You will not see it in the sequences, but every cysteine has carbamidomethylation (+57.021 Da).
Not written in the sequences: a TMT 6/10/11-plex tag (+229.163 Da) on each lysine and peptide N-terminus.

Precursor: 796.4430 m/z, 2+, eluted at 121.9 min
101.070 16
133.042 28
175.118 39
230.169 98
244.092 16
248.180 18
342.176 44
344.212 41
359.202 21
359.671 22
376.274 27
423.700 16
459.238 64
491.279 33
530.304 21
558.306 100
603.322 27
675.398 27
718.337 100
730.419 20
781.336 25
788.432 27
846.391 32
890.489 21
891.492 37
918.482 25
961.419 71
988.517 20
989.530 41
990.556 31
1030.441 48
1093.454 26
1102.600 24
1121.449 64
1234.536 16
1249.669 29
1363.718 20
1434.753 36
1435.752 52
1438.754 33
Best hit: NFLASQVPFPSR
Reliability: very high, 99%
Modified residues: only the fixed ones; Mass error: -0.4 ppm; Share of listed intensity explained: 31%; Bonds covered: 8 of 11; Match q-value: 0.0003; From protein: Ketoreductase domain-containing protein (HSD17B10, A0ABI7W894); Species: Felis catus; Observed mass: 1590.871 Da; Residues the ladder does not order: S5-Q6, P8-F9, P10-S11
Fragment ions: [(101.070, "immonium Q"), (175.118, "y1"), (230.169, "whole tag"), (342.176, "y3-NH3"), (344.212, "b1"), (359.202, "y3"), (459.238, "y8^2"), (491.279, "b2"), (603.322, "y5"), (675.398, "b4"), (890.489, "b6"), (988.517, "y9")]

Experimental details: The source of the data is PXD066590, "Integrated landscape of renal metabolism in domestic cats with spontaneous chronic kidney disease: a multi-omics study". Sample source (organism): Felis catus. Recorded for this sample: material: kidney cortex. The proteins were cleaved with trypsin. What were the spectra measured on? Orbitrap Fusion Lumos.